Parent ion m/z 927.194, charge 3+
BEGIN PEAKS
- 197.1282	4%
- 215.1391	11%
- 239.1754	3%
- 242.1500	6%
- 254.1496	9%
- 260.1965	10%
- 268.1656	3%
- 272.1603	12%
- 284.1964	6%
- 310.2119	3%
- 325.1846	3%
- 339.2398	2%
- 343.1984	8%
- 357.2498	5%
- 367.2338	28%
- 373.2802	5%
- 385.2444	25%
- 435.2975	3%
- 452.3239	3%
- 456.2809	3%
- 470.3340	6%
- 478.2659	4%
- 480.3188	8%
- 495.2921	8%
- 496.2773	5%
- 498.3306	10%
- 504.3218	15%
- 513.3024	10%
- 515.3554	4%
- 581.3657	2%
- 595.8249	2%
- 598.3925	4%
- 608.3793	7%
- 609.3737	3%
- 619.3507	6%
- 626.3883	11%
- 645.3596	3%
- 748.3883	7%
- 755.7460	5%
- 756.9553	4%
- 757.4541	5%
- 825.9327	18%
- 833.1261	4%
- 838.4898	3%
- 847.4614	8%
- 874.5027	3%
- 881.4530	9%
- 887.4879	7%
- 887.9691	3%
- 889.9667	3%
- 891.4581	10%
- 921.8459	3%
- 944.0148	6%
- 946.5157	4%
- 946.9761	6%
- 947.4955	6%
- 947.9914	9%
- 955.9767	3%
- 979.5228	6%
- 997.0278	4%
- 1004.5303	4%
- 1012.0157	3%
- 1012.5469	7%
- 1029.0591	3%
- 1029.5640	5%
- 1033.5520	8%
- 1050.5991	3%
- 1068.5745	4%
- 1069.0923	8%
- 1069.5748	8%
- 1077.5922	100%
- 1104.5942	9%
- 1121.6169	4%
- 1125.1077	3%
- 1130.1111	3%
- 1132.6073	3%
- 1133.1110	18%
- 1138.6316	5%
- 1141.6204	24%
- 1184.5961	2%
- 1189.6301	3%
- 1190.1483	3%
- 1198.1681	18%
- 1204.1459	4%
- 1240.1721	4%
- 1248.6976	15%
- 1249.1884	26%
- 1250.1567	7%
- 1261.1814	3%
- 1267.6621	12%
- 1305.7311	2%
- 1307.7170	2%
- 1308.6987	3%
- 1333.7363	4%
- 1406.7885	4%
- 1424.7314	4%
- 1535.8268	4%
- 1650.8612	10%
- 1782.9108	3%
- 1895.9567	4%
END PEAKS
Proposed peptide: IGITLQPVALHRNVYASVVEDMILK [very strong, 99%]
Mods: none | Theoretical neutral mass: 2778.5466 Da | Intensity explained: 70% | Bond coverage: 18 of 24 | Source protein: YEATS domain-containing protein 2 (YEATS2, Q9ULM3) | Position in protein: 1338-1362 | Residues whose order the peaks leave open: G2-I3, L10-V14, L24-K25
Annotation:
- 260.20: y2
- 373.28: y3
- 504.32: y4
- 619.35: y5
- 748.39: y6
- 847.46: y7
- 946.52: y8
- 1033.55: y9
- 1104.59: y10
- 1267.66: y11
- 944.01: y16(2+)
- 979.52: y17(2+)
- 1029.06: y18(2+)
- 1077.59: y19(2+)
- 1141.62: y20(2+)
- 1198.17: y21(2+)
- 1248.70: y22(2+)
- 1333.74: y24(2+)
- 284.20: b3
- 385.24: b4
- 498.33: b5
- 626.39: b6
- 756.96: b14(2+)
- 838.49: b15(2+)
- 1138.63: b21(2+)
- 1204.15: b22(2+)
- 1068.57: y19-H2O(2+)
- 1069.09: y19-NH3(2+)
- 1132.61: y20-H2O(2+)
- 1133.11: y20-NH3(2+)
- 1189.63: y21-NH3(2+)
- 1240.17: y22-NH3(2+)
- 367.23: b4-H2O
- 480.32: b5-H2O
- 608.38: b6-H2O
- 1130.11: b21-NH3(2+)
- 1308.70: b24-NH3(2+)
- 357.25: a4
- 470.33: a5
- 598.39: a6
- 197.13: internal PV
- 215.14: internal IT
- 242.15: internal LQ
- 254.15: internal GIT-H2O
- 268.17: internal PVA
- 272.16: internal GIT
- 325.18: internal QPV
- 343.20: internal TLQ
- 456.28: internal ITLQ
- 757.45: b14(2+)+i
- 1029.56: y18(2+)+i
- 1249.19: y22(2+)+i

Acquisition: The origin of the sample is Homo sapiens. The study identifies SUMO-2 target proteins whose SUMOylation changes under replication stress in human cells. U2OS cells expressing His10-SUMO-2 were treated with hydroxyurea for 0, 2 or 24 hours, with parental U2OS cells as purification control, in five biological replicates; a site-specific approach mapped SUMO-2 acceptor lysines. Cleaved with trypsin. Fragmentation by HCD.